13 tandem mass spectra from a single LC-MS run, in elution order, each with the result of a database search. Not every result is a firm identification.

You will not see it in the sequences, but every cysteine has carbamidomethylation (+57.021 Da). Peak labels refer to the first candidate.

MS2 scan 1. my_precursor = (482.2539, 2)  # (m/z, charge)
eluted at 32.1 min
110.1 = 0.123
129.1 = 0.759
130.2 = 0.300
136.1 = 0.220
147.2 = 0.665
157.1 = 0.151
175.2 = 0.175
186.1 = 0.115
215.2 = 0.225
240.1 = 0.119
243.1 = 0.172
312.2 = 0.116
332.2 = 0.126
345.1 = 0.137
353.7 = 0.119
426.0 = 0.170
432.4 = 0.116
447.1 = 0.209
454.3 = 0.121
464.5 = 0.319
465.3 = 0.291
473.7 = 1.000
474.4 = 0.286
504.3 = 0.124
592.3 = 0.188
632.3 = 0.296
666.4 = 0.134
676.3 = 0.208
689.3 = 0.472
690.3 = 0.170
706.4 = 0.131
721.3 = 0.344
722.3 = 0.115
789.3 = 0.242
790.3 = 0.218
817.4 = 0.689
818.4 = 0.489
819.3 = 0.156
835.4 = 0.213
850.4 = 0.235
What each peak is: nothing assigned
Best candidate: no peptide assigned
Precursor neutral mass: 962.493 Da

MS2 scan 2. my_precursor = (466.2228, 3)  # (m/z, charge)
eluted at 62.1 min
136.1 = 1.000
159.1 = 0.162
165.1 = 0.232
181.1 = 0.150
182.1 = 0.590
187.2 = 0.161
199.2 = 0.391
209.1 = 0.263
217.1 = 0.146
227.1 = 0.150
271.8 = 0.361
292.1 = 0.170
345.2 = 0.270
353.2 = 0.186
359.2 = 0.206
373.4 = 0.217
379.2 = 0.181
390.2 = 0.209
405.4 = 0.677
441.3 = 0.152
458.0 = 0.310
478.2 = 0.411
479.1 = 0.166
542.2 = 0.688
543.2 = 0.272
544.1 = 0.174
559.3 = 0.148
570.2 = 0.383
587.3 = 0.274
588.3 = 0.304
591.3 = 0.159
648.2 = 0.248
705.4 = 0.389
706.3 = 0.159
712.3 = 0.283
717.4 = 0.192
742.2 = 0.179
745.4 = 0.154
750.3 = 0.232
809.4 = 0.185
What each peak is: nothing assigned
Best candidate: unknown
Precursor neutral mass: 1395.647 Da

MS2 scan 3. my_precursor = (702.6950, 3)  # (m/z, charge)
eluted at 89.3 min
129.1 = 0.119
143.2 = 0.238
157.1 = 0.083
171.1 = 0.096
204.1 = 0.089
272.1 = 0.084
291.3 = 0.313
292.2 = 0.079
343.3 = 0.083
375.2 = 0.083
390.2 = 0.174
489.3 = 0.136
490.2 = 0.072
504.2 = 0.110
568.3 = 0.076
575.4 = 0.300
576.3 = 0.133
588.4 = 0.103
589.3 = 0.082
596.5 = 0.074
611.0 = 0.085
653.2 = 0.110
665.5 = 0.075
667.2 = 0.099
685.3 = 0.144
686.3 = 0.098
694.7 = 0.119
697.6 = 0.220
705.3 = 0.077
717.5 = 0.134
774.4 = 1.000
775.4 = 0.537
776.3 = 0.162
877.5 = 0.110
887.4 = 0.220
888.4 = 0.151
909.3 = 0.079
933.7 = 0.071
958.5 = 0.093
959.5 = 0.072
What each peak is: nothing assigned
Best candidate: unidentified
Precursor neutral mass: 2105.063 Da

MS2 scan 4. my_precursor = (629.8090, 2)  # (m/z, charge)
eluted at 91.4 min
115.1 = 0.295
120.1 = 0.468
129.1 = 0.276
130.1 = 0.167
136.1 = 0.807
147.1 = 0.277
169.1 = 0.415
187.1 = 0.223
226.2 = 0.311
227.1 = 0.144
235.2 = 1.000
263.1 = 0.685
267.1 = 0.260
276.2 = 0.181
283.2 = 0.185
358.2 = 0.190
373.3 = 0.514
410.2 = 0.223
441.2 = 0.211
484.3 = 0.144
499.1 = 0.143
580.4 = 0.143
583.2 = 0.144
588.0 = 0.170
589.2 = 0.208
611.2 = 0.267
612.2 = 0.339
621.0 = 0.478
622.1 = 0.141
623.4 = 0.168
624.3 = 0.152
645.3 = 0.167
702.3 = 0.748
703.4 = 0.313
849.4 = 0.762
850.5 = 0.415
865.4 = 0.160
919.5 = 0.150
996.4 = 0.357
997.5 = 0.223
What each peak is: 147.1 -> y1 +K, 276.2 -> y2 +E, 373.3 -> y3 +P, 645.3 -> y6 +SGQ, 702.3 -> y7 +G, 849.4 -> y8 +F, 996.4 -> y9 +F, 499.1 -> y9^2, 580.4 -> y10^2 +Y, 263.1 -> b2 +VY, 410.2 -> b3 +F, 129.1 -> y1-H2O, 484.3 -> y4-NH3, 235.2 -> a2, 621.0 -> prec-H2O^2, 120.1 -> immonium F, 136.1 -> immonium Y, 703.4 -> y7 13C, 850.5 -> y8 13C, 997.5 -> y9 13C
Best candidate: VYFFGSGQPEK
Confidence: 99%
Modified residues: none
Backbone bonds with an ion: 8 of 10
Precursor neutral mass: 1257.603 Da

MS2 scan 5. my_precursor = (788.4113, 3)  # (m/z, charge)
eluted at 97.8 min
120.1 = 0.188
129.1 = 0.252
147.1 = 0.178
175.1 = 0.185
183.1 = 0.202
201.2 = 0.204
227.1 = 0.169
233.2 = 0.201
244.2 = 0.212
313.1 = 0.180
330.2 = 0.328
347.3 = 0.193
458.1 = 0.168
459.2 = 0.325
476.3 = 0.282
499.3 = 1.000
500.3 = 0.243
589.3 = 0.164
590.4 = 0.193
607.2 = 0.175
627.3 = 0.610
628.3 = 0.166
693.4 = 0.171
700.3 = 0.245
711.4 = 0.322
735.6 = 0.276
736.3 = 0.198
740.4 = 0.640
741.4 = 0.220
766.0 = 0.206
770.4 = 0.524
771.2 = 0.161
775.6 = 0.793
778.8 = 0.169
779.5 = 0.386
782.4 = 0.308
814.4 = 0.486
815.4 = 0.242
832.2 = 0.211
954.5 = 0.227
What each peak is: nothing assigned
Best candidate: no confident match
Precursor neutral mass: 2362.212 Da

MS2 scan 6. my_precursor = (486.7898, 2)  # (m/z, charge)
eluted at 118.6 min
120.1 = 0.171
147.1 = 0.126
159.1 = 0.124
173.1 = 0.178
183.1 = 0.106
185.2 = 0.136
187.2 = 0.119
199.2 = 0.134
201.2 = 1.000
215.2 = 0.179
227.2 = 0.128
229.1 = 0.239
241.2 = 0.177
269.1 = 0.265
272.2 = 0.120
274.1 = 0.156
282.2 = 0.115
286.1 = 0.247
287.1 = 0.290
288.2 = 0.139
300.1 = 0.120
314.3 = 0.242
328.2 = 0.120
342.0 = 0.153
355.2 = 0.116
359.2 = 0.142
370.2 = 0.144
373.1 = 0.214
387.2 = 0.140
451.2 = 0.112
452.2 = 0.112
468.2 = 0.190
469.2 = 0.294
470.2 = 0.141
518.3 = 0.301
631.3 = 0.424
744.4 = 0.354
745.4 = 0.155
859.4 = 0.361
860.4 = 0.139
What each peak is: 288.2 -> y2 +LR, 518.3 -> y4 +TE, 631.3 -> y5 +L, 744.4 -> y6 +I, 859.4 -> y7 +D, 229.1 -> b2 +ID, 342.0 -> b3 +I, 201.2 -> a2, 314.3 -> a3, 745.4 -> y6 13C, 860.4 -> y7 13C
Best candidate: IDILTELR
Confidence: 85%
Other candidates: none of these (15%)
Modified residues: none
Backbone bonds with an ion: 5 of 7
Precursor neutral mass: 971.565 Da

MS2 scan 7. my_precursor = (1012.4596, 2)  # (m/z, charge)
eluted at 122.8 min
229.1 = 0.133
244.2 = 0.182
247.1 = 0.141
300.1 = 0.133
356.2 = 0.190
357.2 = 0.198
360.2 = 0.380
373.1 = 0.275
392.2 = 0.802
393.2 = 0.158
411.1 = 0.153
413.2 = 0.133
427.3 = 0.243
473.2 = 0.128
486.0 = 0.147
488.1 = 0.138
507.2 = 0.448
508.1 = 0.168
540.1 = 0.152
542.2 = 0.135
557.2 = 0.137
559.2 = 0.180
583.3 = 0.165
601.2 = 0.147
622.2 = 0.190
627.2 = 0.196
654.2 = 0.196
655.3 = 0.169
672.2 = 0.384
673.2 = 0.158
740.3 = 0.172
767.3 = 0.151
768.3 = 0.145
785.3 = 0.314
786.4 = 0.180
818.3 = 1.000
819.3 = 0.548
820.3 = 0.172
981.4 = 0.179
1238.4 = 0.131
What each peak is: nothing assigned
Best candidate: unknown
Precursor neutral mass: 2022.905 Da

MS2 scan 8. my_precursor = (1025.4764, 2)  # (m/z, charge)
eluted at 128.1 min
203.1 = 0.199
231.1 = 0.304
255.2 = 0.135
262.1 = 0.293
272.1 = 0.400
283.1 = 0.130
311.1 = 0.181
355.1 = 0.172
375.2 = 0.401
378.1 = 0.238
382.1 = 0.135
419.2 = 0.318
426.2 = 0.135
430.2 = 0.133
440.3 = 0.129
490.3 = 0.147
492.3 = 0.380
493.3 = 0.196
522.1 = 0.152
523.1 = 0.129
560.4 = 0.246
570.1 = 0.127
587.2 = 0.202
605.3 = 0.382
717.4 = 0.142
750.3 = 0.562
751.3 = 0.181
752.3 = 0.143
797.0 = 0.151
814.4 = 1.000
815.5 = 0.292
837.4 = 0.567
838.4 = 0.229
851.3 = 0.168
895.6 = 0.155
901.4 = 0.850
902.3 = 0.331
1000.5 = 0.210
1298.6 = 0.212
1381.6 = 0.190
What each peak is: 272.1 -> y2 +PR, 419.2 -> y3 +M(+15.99), 490.3 -> y4 +A, 717.4 -> y6 +LN, 814.4 -> y7 +P, 901.4 -> y8 +S, 1298.6 -> y11 +YAY, 231.1 -> b2 +TE, 378.1 -> b3 +F, 492.3 -> b4 +N, 605.3 -> b5 +L, 752.3 -> b6 +M(+15.99), 255.2 -> y2-NH3, 203.1 -> a2, 587.2 -> b5-H2O or y5-NH3, 815.5 -> y7 13C, 902.3 -> y8 13C
Best candidate: TEFNLM(+15.99)YAYSPLNAM(+15.99)PR
Confidence: 99%
Modified residues: oxidation on M6 and oxidation on M15
Backbone bonds with an ion: 11 of 16
Precursor neutral mass: 2048.938 Da

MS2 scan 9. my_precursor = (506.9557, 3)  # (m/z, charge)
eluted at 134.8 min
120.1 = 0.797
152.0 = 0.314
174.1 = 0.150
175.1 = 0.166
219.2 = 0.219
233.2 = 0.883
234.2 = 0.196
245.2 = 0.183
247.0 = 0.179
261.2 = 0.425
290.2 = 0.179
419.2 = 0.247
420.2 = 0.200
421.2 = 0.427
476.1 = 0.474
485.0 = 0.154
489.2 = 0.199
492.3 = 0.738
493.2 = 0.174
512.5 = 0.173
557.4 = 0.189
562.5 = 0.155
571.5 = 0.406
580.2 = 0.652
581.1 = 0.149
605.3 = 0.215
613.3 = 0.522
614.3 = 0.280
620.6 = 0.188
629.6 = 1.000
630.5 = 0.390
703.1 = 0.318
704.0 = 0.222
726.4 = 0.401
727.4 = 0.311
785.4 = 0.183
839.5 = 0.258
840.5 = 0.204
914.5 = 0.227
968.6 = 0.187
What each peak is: 175.1 -> y1 +R, 421.2 -> y3 +FV, 492.3 -> y4 +A, 605.3 -> y5 +L, 557.4 -> b5, 785.4 -> b7 +LD, 914.5 -> b8 +E, 120.1 -> immonium F, 493.2 -> y4 13C
Best candidate: KVESLLDELAFVR
Confidence: 90%
Modified residues: none
Backbone bonds with an ion: 6 of 12
Precursor neutral mass: 1517.845 Da

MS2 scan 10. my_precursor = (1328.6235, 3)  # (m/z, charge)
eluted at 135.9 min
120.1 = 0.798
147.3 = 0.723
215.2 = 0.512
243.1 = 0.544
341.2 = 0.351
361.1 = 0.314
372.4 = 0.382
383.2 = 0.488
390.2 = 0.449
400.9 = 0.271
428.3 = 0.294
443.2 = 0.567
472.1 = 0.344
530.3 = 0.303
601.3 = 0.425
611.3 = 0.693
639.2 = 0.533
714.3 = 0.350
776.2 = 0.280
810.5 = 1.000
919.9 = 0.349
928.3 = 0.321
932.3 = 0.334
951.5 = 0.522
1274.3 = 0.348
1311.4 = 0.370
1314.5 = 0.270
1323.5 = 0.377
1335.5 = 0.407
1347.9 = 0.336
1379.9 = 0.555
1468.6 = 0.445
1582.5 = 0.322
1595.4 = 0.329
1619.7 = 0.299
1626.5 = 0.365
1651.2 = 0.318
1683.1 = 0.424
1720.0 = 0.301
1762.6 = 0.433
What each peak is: nothing assigned
Best candidate: none found
Precursor neutral mass: 3982.849 Da

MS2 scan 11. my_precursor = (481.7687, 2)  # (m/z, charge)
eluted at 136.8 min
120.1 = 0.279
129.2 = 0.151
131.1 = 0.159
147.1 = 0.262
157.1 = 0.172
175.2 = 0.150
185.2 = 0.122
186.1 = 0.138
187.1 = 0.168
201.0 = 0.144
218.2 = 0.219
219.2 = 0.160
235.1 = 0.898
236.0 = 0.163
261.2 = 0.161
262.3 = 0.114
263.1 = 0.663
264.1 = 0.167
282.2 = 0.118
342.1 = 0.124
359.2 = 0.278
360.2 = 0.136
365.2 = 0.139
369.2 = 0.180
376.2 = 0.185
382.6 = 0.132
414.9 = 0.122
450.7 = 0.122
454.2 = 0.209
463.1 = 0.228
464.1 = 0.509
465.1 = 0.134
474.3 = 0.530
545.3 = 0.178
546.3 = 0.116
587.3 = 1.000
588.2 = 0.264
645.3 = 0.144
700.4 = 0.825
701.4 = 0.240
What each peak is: 175.2 -> y1 +R, 359.2 -> y3 +IA, 474.3 -> y4 +D, 587.3 -> y5 +L, 700.4 -> y6 +L, 263.1 -> b2 +DF, 376.2 -> b3 +L, 157.1 -> y1-H2O, 235.1 -> a2, 120.1 -> immonium F, 588.2 -> y5 13C, 701.4 -> y6 13C
Best candidate: DFLLDIAR
Confidence: 85%
Other candidates: none of these (15%)
Modified residues: none
Backbone bonds with an ion: 5 of 7
Precursor neutral mass: 961.523 Da

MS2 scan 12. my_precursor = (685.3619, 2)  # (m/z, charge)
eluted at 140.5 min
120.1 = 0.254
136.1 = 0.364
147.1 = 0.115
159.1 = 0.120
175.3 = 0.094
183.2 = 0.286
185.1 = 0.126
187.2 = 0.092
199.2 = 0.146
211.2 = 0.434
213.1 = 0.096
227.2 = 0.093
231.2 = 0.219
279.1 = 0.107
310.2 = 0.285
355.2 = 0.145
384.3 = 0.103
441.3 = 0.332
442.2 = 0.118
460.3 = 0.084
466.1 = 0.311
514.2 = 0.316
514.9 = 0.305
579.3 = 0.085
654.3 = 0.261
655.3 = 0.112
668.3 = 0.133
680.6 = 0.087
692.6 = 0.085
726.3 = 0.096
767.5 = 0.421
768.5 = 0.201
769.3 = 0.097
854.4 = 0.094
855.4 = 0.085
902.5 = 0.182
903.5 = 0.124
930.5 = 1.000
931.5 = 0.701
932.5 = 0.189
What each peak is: nothing assigned
Best candidate: no peptide assigned
Precursor neutral mass: 1368.709 Da

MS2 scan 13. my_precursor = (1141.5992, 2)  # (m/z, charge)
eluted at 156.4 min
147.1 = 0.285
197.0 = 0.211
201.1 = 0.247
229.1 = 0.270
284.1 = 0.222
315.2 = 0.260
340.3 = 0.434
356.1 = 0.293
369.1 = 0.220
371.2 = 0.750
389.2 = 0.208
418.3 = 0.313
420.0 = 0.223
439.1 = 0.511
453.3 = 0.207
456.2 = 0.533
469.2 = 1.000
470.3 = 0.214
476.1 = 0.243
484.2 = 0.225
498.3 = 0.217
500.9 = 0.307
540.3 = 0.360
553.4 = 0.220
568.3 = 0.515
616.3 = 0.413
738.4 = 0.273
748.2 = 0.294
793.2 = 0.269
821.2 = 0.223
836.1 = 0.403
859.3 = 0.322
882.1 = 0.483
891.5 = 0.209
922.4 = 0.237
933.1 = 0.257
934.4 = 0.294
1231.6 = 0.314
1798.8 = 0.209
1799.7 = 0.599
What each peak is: nothing assigned
Best candidate: no confident match
Precursor neutral mass: 2281.184 Da

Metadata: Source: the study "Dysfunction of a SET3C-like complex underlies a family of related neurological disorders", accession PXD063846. Species: Mus musculus. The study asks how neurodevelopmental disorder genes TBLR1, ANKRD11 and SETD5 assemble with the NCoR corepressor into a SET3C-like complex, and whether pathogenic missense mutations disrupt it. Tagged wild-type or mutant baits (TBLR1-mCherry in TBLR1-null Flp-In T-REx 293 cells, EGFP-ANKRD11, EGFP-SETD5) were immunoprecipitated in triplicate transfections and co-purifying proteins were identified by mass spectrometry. The protease here was trypsin. Fragmentation was carried out by HCD. The fragment scans are low resolution (about ±0.5 m/z).